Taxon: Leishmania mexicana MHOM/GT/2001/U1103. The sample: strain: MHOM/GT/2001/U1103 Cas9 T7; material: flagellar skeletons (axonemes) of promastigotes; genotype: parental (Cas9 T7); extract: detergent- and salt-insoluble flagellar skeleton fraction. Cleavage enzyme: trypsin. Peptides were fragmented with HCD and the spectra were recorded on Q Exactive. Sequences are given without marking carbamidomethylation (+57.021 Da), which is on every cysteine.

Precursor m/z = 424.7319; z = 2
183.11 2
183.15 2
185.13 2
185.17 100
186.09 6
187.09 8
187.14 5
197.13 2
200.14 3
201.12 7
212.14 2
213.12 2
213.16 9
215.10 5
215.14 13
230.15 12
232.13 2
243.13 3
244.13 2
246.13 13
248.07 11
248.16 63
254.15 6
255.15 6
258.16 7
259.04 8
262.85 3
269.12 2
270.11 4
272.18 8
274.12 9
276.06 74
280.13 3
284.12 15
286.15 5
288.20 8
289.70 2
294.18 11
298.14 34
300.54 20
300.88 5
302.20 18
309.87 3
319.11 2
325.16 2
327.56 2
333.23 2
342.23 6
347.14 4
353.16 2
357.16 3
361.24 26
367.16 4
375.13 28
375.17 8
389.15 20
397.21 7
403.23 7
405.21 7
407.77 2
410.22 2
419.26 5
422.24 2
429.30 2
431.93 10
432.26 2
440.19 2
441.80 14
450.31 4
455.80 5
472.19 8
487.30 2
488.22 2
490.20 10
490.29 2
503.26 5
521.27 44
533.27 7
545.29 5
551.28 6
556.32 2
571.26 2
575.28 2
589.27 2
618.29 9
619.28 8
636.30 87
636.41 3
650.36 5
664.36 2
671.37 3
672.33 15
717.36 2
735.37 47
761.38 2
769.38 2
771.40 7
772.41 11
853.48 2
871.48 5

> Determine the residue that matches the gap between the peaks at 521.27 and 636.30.
The gap equals 115.03 and corresponds to aspartate (D), which has a residue mass of 115.03.

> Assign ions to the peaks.
185.17 a2+, 187.14 int. LT-CO, 197.13 int. LT-H2O, 213.16 b2+, 215.10 int. VD, 215.14 int. LT, 230.15 y2-H2O+, 246.13 int. CL-CO, 248.07 int. DC-CO, 248.16 y2+, 274.12 int. CL, 276.06 int. DC, 357.16 int. CLT-H2O, 361.24 y3+, 375.13 int. VDC, 375.17 int. CLT, 389.15 int. DCL, 488.22 b4+, 490.20 int. DCLT, 503.26 y4-H2O+, 521.27 y4+, 618.29 y5-H2O+, 619.28 y5-NH3+, 636.30 y5+, 717.36 y6-H2O+, 735.37 y6+

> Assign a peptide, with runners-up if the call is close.
LVDCLTK - 0.99